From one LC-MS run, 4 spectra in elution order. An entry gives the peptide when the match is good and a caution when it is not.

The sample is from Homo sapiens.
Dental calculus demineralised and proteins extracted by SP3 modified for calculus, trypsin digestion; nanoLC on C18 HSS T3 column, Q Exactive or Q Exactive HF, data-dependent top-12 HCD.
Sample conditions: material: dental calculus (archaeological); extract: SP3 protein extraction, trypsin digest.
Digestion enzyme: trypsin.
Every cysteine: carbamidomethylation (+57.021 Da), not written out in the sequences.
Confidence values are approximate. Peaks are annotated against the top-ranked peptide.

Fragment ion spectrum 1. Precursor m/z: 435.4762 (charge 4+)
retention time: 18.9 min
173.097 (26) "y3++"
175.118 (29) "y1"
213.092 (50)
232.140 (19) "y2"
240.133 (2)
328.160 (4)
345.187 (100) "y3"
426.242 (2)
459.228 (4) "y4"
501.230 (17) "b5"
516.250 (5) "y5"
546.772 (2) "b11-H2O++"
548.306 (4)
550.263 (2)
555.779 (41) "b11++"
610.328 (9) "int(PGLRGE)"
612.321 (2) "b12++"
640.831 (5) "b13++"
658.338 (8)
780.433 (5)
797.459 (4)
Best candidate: GEKGEPGLRGEIGNP(+15.99)GR (90%)
Calculated monoisotopic mass: 1737.8758 Da
Intensity explained: 76%
Order not fixed by the main ion series: G1-E5, P6-E11

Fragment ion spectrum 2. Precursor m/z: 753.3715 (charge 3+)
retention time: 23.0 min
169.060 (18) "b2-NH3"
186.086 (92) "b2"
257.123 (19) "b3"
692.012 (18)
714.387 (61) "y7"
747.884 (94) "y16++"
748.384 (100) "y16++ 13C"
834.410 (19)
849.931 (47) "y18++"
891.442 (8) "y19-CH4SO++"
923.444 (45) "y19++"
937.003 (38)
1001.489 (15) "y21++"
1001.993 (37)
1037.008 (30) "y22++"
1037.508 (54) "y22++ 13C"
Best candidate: GQAGVM(+15.99)GFP(+15.99)GPKGAAGEPGKAGER (35%)

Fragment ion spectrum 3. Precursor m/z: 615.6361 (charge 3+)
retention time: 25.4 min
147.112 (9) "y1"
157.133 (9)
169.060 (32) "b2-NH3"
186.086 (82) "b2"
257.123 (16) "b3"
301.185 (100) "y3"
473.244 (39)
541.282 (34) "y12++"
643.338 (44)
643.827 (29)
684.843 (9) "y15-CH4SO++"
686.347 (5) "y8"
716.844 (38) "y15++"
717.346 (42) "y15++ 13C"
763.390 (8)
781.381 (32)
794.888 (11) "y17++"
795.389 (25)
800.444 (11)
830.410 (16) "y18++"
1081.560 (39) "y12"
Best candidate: GQAGVM(+15.99)GFP(+15.99)GPKGAAGEPGK (35%)

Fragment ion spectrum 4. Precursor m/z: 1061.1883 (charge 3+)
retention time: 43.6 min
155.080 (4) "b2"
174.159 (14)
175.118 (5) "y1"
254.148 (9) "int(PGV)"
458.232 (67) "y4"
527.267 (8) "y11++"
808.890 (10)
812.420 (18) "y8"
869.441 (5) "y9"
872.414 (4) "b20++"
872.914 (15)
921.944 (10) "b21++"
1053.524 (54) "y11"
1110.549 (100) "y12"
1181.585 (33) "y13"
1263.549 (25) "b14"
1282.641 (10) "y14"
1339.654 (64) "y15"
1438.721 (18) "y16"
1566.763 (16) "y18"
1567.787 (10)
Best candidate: GPSGPP(+15.99)GPDGNKGEPGVVGAVGTAGPSGPSGLPGER (35%)